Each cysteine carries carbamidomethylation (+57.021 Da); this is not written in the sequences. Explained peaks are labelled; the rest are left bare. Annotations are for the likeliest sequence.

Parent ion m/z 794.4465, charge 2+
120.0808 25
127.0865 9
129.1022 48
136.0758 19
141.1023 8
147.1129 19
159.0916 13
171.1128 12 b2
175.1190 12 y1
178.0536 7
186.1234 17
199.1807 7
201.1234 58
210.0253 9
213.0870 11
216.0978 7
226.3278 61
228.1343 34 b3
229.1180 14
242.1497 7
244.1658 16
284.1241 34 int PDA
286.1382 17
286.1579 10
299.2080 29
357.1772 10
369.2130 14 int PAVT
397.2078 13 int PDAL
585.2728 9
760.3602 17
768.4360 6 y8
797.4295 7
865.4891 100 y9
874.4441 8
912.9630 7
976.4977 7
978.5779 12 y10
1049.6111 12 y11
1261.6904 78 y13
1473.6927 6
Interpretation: IGGVPDALPAVTAPGPR 0.99
Mods: none; Molecular formula: C71H118N20O21; Calculated monoisotopic mass: 1586.8780 Da; Precursor mass error: +0.3 ppm; Intensity explained: 40%; Bonds covered: 8 of 16; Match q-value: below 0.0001; Source protein: RCG53787 (Pdcd2l, A6JA87); Observed mass: 1586.878 Da; Stretches of unproven order: I1-G2, P5-D6, A10-P16

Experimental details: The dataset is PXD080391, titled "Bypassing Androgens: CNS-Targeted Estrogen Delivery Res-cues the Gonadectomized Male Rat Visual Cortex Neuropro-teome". The sample was obtained from Rattus norvegicus. Sample details: strain: Brown Norway; material: visual cortex. Cleaved with trypsin. Run on Orbitrap Exploris 480.